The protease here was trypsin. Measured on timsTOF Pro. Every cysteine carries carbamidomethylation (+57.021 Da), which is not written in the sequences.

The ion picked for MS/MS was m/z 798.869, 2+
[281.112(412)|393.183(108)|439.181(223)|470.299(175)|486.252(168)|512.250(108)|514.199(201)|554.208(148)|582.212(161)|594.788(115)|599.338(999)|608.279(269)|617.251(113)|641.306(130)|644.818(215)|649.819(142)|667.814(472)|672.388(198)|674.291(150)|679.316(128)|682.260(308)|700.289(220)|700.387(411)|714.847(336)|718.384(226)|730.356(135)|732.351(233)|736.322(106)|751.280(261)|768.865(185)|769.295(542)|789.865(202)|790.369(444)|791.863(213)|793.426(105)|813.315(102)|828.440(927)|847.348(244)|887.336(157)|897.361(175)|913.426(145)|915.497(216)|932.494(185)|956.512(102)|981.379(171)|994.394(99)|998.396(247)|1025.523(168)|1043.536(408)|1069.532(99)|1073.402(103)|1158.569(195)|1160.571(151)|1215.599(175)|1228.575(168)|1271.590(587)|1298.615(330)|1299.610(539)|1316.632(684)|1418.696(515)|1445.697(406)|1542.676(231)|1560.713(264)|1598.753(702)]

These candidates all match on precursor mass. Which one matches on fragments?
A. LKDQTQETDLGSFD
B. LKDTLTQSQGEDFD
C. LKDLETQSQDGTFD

C.

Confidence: almost certain
Annotation: 281.112 (y2+), 439.181 (y4+), 470.299 (b4+), 486.252 (KDLE internal), 554.208 (y5+), 599.338 (b5+), 649.819 (b12-H2O++), 672.388 (a6+), 682.260 (y6+), 700.387 (b6+), 732.351 (b13++), 751.280 (y7-H2O+), 769.295 (y7+), 789.865 (p-H2O++), 790.369 (p-NH3++), 828.440 (b7+), 897.361 (y8+), 981.379 (y9-NH3+), 998.396 (y9+), 1025.523 (b9-H2O+), 1043.536 (b9+), 1158.569 (b10+), 1215.599 (b11+), 1298.615 (b12-H2O+), 1299.610 (b12-NH3+), 1316.632 (b12+), 1445.697 (b13-H2O+)